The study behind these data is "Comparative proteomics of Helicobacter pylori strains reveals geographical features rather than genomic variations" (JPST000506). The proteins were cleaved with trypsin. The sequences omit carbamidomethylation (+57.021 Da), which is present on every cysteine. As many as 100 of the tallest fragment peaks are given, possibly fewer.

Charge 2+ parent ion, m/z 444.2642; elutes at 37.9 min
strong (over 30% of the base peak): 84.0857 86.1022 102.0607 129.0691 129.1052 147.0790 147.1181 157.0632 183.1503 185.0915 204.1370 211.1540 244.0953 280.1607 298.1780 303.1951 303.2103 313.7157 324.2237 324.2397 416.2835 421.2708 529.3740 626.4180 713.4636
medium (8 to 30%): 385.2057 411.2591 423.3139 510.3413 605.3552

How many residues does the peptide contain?
Residues: 9.

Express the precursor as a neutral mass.
Subtract 1.00728 from the m/z and multiply the result by 2: 886.514 Da.

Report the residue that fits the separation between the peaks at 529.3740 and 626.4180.
Observed difference: 97.0440. Matching residue: proline (P). Residue mass: 97.0528.

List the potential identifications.
SSSPLIVGK
Match confidence: 99%

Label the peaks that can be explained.
147.0790: a2 | 157.0632: b2-18 | 204.1370: y2 | 244.0953: b3-18 | 298.1780: internal SPL | 313.7157: y6^2 | 411.2591: internal SPLI | 416.2835: y4 | 529.3740: y5 | 626.4180: y6 | 713.4636: y7

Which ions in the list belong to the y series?
y2, y4, y5, y6 and y7.

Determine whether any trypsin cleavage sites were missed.
No missed sites.